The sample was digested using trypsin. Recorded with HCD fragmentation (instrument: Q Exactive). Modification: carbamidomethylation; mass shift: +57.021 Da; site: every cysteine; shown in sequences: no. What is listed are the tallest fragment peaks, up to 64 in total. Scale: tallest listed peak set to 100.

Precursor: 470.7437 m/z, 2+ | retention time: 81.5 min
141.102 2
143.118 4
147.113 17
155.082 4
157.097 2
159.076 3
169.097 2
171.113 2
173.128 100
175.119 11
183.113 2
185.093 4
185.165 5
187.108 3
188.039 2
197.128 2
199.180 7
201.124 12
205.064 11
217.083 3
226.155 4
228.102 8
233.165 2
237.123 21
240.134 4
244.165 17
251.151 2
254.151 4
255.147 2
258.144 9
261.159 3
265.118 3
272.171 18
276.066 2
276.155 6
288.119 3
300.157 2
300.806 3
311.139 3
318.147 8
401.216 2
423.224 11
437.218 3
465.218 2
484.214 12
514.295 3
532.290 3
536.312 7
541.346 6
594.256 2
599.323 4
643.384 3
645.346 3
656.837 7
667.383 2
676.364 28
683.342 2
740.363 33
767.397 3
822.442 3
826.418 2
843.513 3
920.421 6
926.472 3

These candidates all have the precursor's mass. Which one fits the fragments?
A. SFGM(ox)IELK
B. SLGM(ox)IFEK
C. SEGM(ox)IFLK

Choose B, SLGM(ox)IFEK. Match counts for b and y ions: 1 for A, 8 for B and 3 for C.

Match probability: 0.99
Assigned peaks:
int(LG-CO)	143.118
y1	147.113
int(LG)	171.113
a2	173.128
b2-H2O	183.113
b2	201.124
int(GM(ox))	205.064
int(IF-CO)	233.165
b3-H2O	240.134
b3	258.144
int(IF)	261.159
y2	276.155
int(LGM(ox))	318.147
y3	423.224
int(GM(ox)IF)	465.218
y4	536.312
y6-CH4SO	676.364
y5	683.342
y6	740.363